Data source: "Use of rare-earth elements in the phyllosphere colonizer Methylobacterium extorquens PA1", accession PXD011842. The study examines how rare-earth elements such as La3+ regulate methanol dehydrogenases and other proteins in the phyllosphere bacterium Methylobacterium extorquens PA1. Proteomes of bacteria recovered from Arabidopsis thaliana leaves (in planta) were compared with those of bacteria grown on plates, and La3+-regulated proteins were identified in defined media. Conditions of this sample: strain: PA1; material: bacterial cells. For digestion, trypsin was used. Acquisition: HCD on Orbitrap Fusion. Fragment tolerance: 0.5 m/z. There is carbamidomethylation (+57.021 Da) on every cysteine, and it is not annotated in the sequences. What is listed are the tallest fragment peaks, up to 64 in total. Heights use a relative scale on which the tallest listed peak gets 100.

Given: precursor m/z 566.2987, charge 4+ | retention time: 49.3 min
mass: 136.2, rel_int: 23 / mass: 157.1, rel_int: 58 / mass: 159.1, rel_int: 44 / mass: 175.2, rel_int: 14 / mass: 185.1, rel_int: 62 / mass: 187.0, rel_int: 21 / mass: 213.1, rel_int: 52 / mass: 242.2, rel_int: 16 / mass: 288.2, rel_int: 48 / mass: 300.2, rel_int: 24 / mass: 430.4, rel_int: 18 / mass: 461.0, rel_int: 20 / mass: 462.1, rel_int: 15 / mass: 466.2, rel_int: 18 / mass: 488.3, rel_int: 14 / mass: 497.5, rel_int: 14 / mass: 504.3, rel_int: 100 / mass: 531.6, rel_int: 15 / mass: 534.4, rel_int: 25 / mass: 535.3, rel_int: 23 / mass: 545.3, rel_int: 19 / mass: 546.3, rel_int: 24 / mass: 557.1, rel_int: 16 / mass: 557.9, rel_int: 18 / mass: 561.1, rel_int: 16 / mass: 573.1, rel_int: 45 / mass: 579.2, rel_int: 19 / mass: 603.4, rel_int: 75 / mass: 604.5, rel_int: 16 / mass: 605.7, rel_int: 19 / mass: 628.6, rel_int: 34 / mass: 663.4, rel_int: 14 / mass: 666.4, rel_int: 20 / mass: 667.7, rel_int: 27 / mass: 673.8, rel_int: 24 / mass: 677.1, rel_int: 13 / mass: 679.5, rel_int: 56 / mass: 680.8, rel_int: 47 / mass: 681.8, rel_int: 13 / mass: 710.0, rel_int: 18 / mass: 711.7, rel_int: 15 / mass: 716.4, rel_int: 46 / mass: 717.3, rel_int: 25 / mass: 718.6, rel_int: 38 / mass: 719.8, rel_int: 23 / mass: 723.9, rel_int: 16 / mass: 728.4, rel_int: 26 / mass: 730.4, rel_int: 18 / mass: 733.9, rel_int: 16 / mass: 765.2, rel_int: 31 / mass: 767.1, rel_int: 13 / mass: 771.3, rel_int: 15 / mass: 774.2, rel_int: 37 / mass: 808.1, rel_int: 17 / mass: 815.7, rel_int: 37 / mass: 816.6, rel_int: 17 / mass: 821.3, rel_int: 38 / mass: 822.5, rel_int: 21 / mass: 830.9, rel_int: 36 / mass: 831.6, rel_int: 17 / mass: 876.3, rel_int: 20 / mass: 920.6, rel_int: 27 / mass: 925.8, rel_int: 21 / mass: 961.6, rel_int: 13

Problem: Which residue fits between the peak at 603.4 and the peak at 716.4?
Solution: Gap of 113.0 observed, consistent with residue mass 113.1 for leucine or isoleucine (L/I).

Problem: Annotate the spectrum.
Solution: 175.2 is y1, 288.2 is y2, 504.3 is y4, 603.4 is y5, 716.4 is y6, 605.7 is y10++, 187.0 is b2, 430.4 is b4, 628.6 is b12++, 710.0 is b13++, 774.2 is b14++, 830.9 is b15++, 157.1 is y1-H2O, 159.1 is a2, 136.2 is imm(Y), 604.5 is y5 13C, 717.3 is y6 13C

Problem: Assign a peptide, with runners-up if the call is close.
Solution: SVSRPSDKVPSDYQLVSEIR, 99%

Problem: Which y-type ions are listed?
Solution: y1, y2, y4, y5, y6 and y10.

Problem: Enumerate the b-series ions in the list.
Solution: b2, b4, b12, b13, b14 and b15.

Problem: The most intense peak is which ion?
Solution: What appears at m/z 504.3 is y4, namely the last 4 residues (SEIR), charge 1+.

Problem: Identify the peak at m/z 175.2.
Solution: Ion: y1. m/z: 175.2. Corresponds to the last residue (R), charge 1+.